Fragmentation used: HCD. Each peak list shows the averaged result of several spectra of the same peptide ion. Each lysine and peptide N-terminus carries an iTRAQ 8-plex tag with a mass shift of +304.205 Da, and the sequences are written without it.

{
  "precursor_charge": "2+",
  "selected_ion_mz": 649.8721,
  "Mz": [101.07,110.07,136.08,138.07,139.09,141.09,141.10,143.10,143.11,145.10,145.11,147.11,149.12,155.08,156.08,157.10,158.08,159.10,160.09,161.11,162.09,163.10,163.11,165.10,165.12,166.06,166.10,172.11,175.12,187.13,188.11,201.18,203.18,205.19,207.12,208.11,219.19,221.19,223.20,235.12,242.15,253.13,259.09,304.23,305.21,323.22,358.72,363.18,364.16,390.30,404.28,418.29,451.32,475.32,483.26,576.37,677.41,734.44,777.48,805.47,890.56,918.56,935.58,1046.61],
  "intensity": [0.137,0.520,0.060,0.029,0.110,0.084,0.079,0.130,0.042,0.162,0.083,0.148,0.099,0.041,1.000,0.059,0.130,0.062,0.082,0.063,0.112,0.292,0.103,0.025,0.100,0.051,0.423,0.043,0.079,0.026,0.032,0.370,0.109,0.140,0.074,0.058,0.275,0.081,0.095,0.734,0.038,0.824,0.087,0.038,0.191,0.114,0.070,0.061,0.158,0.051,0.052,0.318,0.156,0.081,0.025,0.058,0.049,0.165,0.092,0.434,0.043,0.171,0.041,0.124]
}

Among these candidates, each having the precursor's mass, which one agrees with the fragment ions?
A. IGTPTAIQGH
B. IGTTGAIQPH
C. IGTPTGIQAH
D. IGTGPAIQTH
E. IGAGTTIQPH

IGTTGAIQPH (B).

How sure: confident
Ion assignments:
* 156.08 = y1
* 253.13 = y2
* 418.29 = b1
* 475.32 = b2
* 576.37 = b3
* 677.41 = b4
* 734.44 = b5
* 805.47 = b6
* 918.56 = b7
* 1046.61 = b8
* 138.07 = y1-H2O
* 235.12 = y2-H2O
* 363.18 = y3-H2O
* 364.16 = y3-NH3
* 390.30 = a1
* 777.48 = a6
* 890.56 = a7
* 242.15 = int. IQ
* 101.07 = imm. Q
* 110.07 = imm. H
* 305.21 = tag ion